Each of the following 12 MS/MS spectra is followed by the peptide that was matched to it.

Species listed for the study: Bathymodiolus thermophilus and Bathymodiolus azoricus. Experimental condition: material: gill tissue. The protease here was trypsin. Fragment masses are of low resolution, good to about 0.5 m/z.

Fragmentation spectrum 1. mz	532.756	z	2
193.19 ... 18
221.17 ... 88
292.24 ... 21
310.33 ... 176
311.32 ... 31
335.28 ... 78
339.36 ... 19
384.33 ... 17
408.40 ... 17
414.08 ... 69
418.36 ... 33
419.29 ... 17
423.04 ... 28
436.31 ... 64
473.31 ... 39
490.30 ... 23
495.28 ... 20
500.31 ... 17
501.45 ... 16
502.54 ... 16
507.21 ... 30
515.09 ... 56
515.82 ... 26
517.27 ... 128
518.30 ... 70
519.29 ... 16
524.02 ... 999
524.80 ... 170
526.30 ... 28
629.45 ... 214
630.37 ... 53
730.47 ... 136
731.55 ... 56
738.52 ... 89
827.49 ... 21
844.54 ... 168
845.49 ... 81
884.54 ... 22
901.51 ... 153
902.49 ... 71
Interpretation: YGNTVGYYK - very strong
Marked peaks: a2 at 193.19; b2 at 221.17; y2-18 at 292.24; y2 at 310.33; b3 at 335.28; b4-18 at 418.36; y7^2 at 423.04; b4 at 436.31; y3 at 473.31; b5-18 at 517.27; prec-18^2 at 524.02; y5 at 629.45; y5 M+1 at 630.37; y6 at 730.47; y6 M+1 at 731.55; b7-17 at 738.52; y7-17 at 827.49; y7 at 844.54; y7 M+1 at 845.49; y8-17 at 884.54; y8 at 901.51; y8 M+1 at 902.49

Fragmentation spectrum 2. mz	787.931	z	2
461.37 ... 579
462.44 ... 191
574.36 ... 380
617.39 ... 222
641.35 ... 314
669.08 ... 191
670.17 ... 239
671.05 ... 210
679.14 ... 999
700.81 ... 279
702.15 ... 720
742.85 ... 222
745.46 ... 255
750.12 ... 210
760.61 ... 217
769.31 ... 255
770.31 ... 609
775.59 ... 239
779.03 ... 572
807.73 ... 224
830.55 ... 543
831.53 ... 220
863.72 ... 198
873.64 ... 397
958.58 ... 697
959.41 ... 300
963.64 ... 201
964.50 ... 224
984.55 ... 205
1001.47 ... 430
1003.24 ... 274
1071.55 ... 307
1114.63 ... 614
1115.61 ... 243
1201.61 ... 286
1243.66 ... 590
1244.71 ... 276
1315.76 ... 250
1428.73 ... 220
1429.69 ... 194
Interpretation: AFIGDLQQQLSNLK - very strong
Marked peaks: y4 at 461.37; y4 M+1 at 462.44; y5 at 574.36; b6 at 617.39; y12^2 at 679.14; b7 at 745.46; prec-18^2 at 779.03; y7 at 830.55; y7 M+1 at 831.53; y8 at 958.58; y8 M+1 at 959.41; b9-17 at 984.55; b9 at 1001.47; y9 at 1071.55; b10 at 1114.63; b10 M+1 at 1115.61; b11 at 1201.61; y11 at 1243.66; y11 M+1 at 1244.71; b12 at 1315.76; b13 at 1428.73; b13 M+1 at 1429.69

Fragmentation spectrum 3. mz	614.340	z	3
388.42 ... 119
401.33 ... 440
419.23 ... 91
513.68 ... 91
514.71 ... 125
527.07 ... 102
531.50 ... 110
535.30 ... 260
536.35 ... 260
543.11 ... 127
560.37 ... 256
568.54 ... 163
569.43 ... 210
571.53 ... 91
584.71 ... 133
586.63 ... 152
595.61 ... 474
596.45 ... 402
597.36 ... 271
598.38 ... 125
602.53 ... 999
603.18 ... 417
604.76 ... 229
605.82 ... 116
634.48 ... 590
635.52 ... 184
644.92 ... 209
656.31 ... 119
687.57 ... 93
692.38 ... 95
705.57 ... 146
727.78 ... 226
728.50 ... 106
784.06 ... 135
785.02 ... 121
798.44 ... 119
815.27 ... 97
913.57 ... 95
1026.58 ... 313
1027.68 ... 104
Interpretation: INTLTLTYDTAVFIQK - strong
Marked peaks: y3 at 388.42; y4 at 535.30; y9^2 or b5 at 543.11; b11-18^2 at 595.61; y5 at 634.48; y5 M+1 at 635.52; b12-18^2 at 644.92; b6 at 656.31; y6 at 705.57; b13^2 at 727.78; b14^2 at 784.06

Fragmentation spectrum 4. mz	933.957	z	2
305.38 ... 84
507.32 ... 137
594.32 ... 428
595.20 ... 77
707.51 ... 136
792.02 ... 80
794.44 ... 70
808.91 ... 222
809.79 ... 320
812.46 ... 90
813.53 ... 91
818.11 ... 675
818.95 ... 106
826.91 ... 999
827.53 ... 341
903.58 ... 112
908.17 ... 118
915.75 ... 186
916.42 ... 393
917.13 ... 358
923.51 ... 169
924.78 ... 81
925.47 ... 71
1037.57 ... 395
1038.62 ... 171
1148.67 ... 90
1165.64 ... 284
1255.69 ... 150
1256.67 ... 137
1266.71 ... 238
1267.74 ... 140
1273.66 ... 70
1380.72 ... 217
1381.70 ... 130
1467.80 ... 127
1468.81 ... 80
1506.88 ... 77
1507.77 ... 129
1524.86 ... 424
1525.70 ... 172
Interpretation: TIQGSNTQNDTLSTTSAK - very strong
Marked peaks: y3 at 305.38; y5 at 507.32; y6 at 594.32; y6 M+1 at 595.20; y7 at 707.51; b8-18 at 812.46; b8-17 at 813.53; y16-18^2 at 818.11; y16^2 at 826.91; y9 at 923.51; prec-18^2 at 924.78; y10 at 1037.57; y10 M+1 at 1038.62; y11-17 at 1148.67; y11 at 1165.64; b12-18 at 1255.69; y12 at 1266.71; y12 M+1 at 1267.74; b12 at 1273.66; y13 at 1380.72; y13 M+1 at 1381.70; y14 at 1467.80; y14 M+1 at 1468.81; y15-18 at 1506.88; y15-17 at 1507.77; y15 at 1524.86; y15 M+1 at 1525.70

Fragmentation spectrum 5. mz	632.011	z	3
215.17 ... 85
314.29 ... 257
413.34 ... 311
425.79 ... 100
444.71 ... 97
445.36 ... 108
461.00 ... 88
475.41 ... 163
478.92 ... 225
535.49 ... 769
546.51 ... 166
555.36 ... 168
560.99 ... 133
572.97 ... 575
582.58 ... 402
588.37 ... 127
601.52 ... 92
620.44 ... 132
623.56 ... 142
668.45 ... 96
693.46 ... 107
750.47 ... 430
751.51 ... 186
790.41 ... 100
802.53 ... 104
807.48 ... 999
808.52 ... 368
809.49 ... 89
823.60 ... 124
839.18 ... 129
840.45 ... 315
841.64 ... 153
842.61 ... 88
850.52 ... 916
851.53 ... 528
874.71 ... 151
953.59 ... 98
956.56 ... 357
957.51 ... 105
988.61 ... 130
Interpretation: TEESITILSLGGFTNLAK - strong
Marked peaks: y3-17 at 314.29; y4 at 445.36; y9^2 at 461.00; b9-18^2 at 478.92; b10-18^2 at 535.49; y5 at 546.51; y11^2 at 560.99; b11^2 at 572.97; b12^2 at 601.52; y6 at 693.46; y7 at 750.47; y7 M+1 at 751.51; y8-17 at 790.41; y8 at 807.48; y8 M+1 at 808.52; y16-18^2 at 823.60; b16^2 at 839.18; b17^2 at 874.71

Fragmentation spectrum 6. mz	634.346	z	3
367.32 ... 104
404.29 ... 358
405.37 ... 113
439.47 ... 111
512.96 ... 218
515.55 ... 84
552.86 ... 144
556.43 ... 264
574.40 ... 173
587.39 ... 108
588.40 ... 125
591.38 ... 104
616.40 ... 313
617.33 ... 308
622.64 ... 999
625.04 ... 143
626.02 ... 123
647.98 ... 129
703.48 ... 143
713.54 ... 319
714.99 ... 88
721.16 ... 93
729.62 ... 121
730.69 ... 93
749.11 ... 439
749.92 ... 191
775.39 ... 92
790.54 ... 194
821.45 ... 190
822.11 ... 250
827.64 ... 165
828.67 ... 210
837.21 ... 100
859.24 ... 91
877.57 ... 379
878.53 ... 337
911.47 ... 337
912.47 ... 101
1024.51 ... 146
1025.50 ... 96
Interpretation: LNLNDLLDISSETNVLK - strong
Marked peaks: y8^2 at 439.47; b9^2 at 512.96; b10^2 or y5-18 at 556.43; y5 at 574.40; y6 at 703.48; b13^2 or y13-18^2 at 714.99; y7 at 790.54; b15^2 at 821.45; y8 at 877.57; b8 at 911.47; b8 M+1 at 912.47; b9 at 1024.51; b9 M+1 at 1025.50

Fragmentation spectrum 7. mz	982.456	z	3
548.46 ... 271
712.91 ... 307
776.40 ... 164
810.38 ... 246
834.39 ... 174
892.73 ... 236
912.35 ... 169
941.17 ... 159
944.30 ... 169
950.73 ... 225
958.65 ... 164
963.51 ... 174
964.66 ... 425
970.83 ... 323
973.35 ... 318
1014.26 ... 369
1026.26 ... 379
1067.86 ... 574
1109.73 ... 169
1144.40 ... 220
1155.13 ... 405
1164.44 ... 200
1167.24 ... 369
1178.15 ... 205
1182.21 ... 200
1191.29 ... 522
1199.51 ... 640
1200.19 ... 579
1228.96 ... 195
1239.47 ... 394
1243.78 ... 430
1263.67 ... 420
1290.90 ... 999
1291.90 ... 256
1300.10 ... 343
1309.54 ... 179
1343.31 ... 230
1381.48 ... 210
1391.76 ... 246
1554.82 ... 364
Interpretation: ISYIDTTTGDDTSAIQDTAGNDAASISNK - strong
Marked peaks: y5 at 548.46; b7-18 at 776.40; b18-18^2 at 941.17; y10-18 at 958.65; b20^2 at 1014.26; y21^2 at 1026.26; b23-18^2 at 1155.13; b23^2 at 1164.44; b24^2 at 1199.51; y13 at 1263.67; b26-18^2 at 1290.90; b27^2 at 1343.31; y14 at 1391.76; b15 at 1554.82

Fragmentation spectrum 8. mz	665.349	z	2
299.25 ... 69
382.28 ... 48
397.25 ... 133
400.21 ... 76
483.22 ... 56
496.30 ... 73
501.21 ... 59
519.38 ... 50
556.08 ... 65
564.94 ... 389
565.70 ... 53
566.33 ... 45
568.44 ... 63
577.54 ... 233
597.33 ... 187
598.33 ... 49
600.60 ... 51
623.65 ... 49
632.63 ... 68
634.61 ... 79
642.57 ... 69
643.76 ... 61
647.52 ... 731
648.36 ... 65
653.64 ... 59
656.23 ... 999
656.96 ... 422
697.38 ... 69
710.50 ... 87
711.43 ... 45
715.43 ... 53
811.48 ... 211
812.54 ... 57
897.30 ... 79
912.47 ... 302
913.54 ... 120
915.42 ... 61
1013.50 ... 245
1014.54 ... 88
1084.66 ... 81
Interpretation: TGSATTTLTVSYK - very strong
Marked peaks: b4-18 at 299.25; y3 at 397.25; b5-18 at 400.21; y4 at 496.30; b6-18 at 501.21; b6 at 519.38; y11-18^2 at 577.54; y5 at 597.33; y5 M+1 at 598.33; prec-18^2 at 656.23; y6 at 710.50; y6 M+1 at 711.43; b8-18 at 715.43; y7 at 811.48; y7 M+1 at 812.54; y8 at 912.47; y8 M+1 at 913.54; b10-18 at 915.42; y9 at 1013.50; y9 M+1 at 1014.54; y10 at 1084.66

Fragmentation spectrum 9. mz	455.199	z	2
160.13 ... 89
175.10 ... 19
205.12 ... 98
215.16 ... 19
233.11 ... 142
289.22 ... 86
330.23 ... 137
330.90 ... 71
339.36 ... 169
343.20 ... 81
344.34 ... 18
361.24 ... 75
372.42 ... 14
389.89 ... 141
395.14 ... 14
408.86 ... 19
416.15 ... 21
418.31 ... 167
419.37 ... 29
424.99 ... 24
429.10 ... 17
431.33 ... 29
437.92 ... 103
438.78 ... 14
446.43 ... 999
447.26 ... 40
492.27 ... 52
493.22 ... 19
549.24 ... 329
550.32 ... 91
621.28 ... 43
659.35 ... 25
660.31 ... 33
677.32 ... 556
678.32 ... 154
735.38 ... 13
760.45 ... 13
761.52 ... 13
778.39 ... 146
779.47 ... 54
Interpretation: MTQMENR - very strong
Marked peaks: a2 at 205.12; b2-18 at 215.16; b2 at 233.11; y2 at 289.22; y5-18^2 at 330.23; y5^2 at 339.36; b3-18 at 343.20; b3 at 361.24; y6^2 at 389.89; y3 at 418.31; y3 M+1 at 419.37; prec-18^2 at 446.43; b4 at 492.27; b4 M+1 at 493.22; y4 at 549.24; y4 M+1 at 550.32; b5 at 621.28; y5-18 at 659.35; y5-17 at 660.31; y5 at 677.32; y5 M+1 at 678.32; y6 at 778.39; y6 M+1 at 779.47

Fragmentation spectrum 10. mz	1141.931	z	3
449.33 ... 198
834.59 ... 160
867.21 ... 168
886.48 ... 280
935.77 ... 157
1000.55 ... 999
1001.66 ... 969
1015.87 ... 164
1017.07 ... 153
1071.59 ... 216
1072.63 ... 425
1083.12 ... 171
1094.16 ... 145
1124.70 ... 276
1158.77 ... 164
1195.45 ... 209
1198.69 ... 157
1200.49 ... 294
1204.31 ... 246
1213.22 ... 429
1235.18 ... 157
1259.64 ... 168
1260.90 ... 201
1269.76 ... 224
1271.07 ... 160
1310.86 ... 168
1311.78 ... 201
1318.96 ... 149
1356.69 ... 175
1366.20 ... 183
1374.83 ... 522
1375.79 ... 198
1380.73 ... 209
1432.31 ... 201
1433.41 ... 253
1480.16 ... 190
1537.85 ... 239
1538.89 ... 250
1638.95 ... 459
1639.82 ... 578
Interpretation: VTIKDGSNAPITLSSTSITYDTSAPILDITSNK - strong
Marked peaks: y4 at 449.33; b9 at 886.48; y9 at 1000.55; y10 at 1071.59; b21^2 at 1083.12; b22-18^2 at 1124.70; y11 at 1158.77; y12 at 1259.64; y24^2 at 1269.76; b13 at 1310.86; y13-18 at 1356.69; y13 at 1374.83; y13 M+1 at 1375.79; b14-17 at 1380.73; y14 at 1537.85; b30^2 at 1538.89; y15 at 1638.95; b32^2 at 1639.82

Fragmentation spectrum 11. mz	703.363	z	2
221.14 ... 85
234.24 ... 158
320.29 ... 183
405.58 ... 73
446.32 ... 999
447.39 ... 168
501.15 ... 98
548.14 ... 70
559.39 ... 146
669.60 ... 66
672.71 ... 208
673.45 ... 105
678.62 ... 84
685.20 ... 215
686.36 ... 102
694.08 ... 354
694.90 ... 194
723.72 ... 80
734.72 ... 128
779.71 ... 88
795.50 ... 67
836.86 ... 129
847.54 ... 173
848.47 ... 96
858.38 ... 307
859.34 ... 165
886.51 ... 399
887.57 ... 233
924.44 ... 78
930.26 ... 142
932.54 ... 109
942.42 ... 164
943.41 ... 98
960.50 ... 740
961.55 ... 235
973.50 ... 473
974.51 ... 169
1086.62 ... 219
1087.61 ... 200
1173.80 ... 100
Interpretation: YGVIDGELLPDSK - very strong
Marked peaks: b2 at 221.14; y2 at 234.24; b3 at 320.29; y4 at 446.32; y4 M+1 at 447.39; y5 at 559.39; prec-18^2 at 694.08; b8 at 847.54; b8 M+1 at 848.47; y8 at 858.38; y8 M+1 at 859.34; b9 at 960.50; b9 M+1 at 961.55; y9 at 973.50; y9 M+1 at 974.51; y10 at 1086.62

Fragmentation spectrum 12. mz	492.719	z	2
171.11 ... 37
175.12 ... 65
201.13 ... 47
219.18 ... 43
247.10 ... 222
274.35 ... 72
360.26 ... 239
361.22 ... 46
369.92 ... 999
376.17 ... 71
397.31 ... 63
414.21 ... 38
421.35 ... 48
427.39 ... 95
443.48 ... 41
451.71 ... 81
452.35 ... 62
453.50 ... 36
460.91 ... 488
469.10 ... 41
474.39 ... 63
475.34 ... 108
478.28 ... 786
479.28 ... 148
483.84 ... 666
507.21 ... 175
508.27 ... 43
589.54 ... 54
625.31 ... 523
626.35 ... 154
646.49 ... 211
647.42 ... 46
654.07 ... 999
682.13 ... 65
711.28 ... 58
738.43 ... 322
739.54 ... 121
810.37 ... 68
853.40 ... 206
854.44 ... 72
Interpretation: MDLM(ox)GM(ox)VR - very strong
Marked peaks: y1 at 175.12; a2 at 219.18; b2 at 247.10; y2 at 274.35; b3 at 360.26; b3 M+1 at 361.22; y6^2 at 369.92; y3 at 421.35; y7^2 at 427.39; y4 at 478.28; y4 M+1 at 479.28; prec-18^2 at 483.84; b4 at 507.21; b4 M+1 at 508.27; y5 at 625.31; y5 M+1 at 626.35; b6 at 711.28; y6 at 738.43; y6 M+1 at 739.54; b7 at 810.37; y7 at 853.40; y7 M+1 at 854.44